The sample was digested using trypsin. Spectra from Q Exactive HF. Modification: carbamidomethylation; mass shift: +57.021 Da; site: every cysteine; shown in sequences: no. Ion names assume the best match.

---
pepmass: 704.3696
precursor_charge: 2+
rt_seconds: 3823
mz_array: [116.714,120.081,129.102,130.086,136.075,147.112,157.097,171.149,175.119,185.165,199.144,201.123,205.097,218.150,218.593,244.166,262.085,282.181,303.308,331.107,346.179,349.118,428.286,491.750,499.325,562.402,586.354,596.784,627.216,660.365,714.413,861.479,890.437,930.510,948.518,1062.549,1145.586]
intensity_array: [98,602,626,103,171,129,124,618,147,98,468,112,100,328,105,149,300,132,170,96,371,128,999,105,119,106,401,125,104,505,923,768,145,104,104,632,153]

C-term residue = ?
K = lysine.

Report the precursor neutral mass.
1406.725 Da, where the mass equals 2 times (m/z − 1.00728).

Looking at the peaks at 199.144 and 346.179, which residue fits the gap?
The interval measures 147.035 and matches methionine (M) with oxidation, residue mass 147.035.

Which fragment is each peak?
147.112 y1 +K, 218.150 y2 +A, 428.286 y4 +PL, 499.325 y5 +A, 586.354 y6 +S, 714.413 y8 +GA, 861.479 y9 +F, 948.518 y10 +S, 1062.549 y11 +N, 199.144 b2 +VV, 346.179 b3 +M(+15.99), 129.102 y1-H2O, 130.086 y1-NH3, 201.123 y2-NH3, 930.510 y10-H2O, 1145.586 y12-CH4SO, 596.784 y12-NH3 2+, 282.181 b3-CH4SO, 171.149 a2, 205.097 FG internal, 262.085 M(+15.99)N internal, 331.107 M(+15.99)NS-H2O internal, 349.118 M(+15.99)NS internal, 120.081 imm(F)

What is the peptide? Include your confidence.
- VVM(+15.99)NSFGASAPLAK, 0.99

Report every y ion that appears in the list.
y1, y2, y4, y5, y6, y8, y9, y10 and y11.

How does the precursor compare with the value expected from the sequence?
m/z (calc) = 704.3687; error = +1.3 ppm.

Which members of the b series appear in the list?
b2 and b3.

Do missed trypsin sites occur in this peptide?
Zero missed sites.